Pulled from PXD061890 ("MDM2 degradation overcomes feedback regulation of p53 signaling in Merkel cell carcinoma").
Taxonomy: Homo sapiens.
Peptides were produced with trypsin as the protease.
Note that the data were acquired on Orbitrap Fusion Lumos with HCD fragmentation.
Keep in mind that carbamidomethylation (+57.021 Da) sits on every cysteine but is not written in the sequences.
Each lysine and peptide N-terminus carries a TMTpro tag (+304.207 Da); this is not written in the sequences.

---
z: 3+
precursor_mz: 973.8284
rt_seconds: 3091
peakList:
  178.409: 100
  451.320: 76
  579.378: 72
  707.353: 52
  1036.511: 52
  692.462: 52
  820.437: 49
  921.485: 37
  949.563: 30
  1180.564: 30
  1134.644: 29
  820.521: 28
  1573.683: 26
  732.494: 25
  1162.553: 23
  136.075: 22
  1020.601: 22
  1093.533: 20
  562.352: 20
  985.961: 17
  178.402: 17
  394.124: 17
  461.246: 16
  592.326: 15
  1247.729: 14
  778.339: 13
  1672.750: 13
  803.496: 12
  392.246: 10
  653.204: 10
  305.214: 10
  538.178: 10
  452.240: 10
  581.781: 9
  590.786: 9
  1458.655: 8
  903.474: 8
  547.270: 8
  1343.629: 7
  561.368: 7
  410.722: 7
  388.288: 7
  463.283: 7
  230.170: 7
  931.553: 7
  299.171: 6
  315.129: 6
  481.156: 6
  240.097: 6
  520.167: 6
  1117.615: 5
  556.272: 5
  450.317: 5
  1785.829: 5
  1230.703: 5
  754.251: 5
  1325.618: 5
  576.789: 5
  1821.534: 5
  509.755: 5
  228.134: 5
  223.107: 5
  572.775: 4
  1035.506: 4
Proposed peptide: SAEDLTDGSYDDVLNAEQLQK - 0.99
Modified residues: only the fixed ones
Bond coverage: 20 of 20
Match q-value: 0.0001
Measured neutral mass: 2918.463 Da
Marked peaks: 136.075 immonium Y, 228.134 LN internal, 299.171 LNA internal, 305.214 whole tag, 315.129 NAE internal, 392.246 b1, 394.124 YDD internal, 451.320 y1, 463.283 b2, 481.156 SYDD internal, 561.368 y2-H2O, 562.352 y2-NH3, 579.378 y2, 592.326 b3, 692.462 y3, 707.353 b4, 803.496 y4-NH3, 820.437 b5, 820.521 y4, 903.474 b6-H2O, 921.485 b6, 931.553 y5-H2O, 949.563 y5, 1020.601 y6, 1036.511 b7, 1093.533 b8, 1117.615 y7-NH3, 1134.644 y7, 1162.553 b9-H2O, 1180.564 b9, 1230.703 y8-NH3, 1247.729 y8, 1325.618 b10-H2O, 1343.629 b10, 1458.655 b11, 1573.683 b12, 1672.750 b13, 1785.829 b14